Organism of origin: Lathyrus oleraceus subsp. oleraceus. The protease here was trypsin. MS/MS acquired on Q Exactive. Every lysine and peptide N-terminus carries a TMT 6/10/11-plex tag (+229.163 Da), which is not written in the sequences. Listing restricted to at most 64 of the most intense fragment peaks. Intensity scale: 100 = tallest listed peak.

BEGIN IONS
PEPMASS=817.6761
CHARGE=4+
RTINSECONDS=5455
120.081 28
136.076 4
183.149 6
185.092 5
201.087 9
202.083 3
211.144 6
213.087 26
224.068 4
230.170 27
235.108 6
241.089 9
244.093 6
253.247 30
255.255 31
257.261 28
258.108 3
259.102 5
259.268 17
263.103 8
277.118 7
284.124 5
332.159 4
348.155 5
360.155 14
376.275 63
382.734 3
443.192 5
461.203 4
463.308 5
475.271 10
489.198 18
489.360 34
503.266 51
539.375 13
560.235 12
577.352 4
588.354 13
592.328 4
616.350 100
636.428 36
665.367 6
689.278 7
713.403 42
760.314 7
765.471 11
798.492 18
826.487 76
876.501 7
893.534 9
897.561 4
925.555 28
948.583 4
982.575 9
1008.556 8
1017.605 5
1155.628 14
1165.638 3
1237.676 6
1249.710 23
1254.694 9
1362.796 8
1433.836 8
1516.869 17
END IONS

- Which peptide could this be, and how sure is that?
  SGELPLVGNSAPDFEAEAVFDQEFIK - high, 99%

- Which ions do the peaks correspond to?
  616.35 b_4 | 826.49 b_6 | 376.28 y_1 | 503.27 b_3 | 713.40 b_5 | 636.43 y_3 | 489.36 y_2 | 925.56 b_7 | 120.08 Imm-F | 230.17 tag ion | 213.09 int. PD | 798.49 a_6 | 489.20 int. PDFE | 1155.63 y_7 | 360.16 int. PDF | 588.35 a_4 | 560.24 int. PDFEA | 765.47 y_4 | 475.27 a_3 | 982.58 b_8 | 201.09 int. EA | 1254.69 b_11 | 893.53 y_5 | 1008.56 y_6 | 263.10 int. DF | 277.12 int. FE | 876.50 y_5-NH3 | 689.28 int. PDFEAE | 211.14 int. LP | 183.15 int. LP-CO | 235.11 int. DF-CO | 244.09 int. DQ | 259.10 int. GNS | 185.09 int. PD-CO | 284.12 int. APD | 348.16 int. FEA | 897.56 a_7 | 258.11 int. QE | 202.08 int. NS | 1165.64 b_10-H2O

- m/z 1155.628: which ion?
  Ion y_7 is the peak at m/z 1155.628: the last 7 residues (FDQEFIK), charge 1+.